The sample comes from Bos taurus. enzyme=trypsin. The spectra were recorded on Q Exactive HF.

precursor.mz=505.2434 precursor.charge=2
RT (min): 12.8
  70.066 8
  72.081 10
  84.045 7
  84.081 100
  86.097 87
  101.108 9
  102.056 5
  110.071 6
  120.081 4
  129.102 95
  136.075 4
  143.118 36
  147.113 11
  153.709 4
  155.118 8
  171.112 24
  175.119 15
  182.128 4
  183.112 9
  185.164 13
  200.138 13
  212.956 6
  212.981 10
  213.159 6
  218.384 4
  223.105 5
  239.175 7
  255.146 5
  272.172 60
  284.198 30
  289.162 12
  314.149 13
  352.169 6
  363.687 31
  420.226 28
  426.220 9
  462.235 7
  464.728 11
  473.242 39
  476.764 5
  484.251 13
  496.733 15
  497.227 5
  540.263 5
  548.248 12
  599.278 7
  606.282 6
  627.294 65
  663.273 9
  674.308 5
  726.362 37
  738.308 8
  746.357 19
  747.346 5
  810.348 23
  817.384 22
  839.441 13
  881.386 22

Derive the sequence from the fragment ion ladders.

Converting the precursor at m/z 505.2434 (2+) to neutral mass gives 1008.472 Da.

y ladder as read from the C-terminus, with water plus a proton (19.018) as the base:
y1 175.119: +156.101 = R
y2 272.172: +97.053 = P
y4 548.248: +276.076 = a gap that fits E + M(+15.99) (order open)
y5 663.273: +115.025 = D
y6 810.348: +147.075 = F
y7 881.386: +71.038 = A
From the final y ion to the whole peptide (MH+): 128.09 = K

In the b series, reading runs from the N-terminus and begins at a proton (1.007):
b2 200.138: +199.131 = a gap that fits A + K (order open)
b4 462.235: +262.097 = a gap that fits D + F, or M + M (order open)
b6 738.308: +276.073 = a gap that fits E + M(+15.99) (order open)
From: last b ion; to: whole peptide (MH+ - H2O); difference: 253.16 = a gap that fits P + R (order open)

From these steps alone: KAFD<gap 276.073>PR.

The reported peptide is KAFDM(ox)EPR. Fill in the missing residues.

Gap 276.073 -> M(ox)E (276.078)
The whole peptide comes to 1008.470 Da, against 1008.472 measured.

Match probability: 99%
Annotated peaks:
mz,ion
84.081,Imm-K-NH3
272.172,y2
473.242,precursor-CH4SO 2+
810.348,y6
817.384,y7-CH4SO
881.386,y7
496.733,precursor-NH3 2+
175.119,y1
200.138,b2
484.251,y4-CH4SO
548.248,y4
663.273,y5
101.108,a1
183.112,b2-NH3
70.066,Imm-P
738.308,b6
462.235,b4
84.045,Imm-E-H2O
599.278,y5-CH4SO
255.146,y2-NH3
102.056,Imm-E
223.105,b4-NH3 2+
182.128,b2-H2O
120.081,Imm-F